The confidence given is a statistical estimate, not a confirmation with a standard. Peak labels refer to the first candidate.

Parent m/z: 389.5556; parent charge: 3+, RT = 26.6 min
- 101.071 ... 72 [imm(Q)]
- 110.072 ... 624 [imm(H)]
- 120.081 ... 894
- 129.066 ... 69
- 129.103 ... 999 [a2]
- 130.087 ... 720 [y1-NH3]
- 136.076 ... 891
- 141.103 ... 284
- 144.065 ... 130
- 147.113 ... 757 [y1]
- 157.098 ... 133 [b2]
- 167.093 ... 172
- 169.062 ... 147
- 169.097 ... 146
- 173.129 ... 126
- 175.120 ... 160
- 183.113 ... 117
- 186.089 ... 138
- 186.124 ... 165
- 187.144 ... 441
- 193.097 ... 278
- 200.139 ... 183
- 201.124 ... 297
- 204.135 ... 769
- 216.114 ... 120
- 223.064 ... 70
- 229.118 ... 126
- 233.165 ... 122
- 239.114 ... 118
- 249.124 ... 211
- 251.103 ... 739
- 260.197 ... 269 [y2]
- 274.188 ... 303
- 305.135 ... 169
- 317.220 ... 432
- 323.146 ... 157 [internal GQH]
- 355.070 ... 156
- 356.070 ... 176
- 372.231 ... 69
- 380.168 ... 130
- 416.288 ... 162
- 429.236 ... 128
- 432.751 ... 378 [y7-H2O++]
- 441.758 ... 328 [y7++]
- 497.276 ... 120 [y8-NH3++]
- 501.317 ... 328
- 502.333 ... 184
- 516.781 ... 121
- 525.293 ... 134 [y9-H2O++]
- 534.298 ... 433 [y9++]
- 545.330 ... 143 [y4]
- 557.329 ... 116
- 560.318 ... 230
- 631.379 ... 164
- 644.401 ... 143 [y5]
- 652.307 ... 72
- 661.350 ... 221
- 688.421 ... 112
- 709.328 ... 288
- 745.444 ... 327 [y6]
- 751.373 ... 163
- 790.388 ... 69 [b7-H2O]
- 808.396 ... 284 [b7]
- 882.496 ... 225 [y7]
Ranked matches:
1. VGQHTVE(+57.02)VLK, 0.45

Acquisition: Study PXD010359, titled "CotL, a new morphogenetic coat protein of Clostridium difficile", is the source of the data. Taxonomy: Clostridioides difficile 630. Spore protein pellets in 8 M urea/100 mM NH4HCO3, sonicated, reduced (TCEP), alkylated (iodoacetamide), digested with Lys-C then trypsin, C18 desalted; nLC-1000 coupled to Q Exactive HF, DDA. The sample: strain: 630; material: spores; extract: total spore proteins, urea 8 M. The peptides come from proteins digested with trypsin. Fragmentation: HCD; instrument: Q Exactive HF.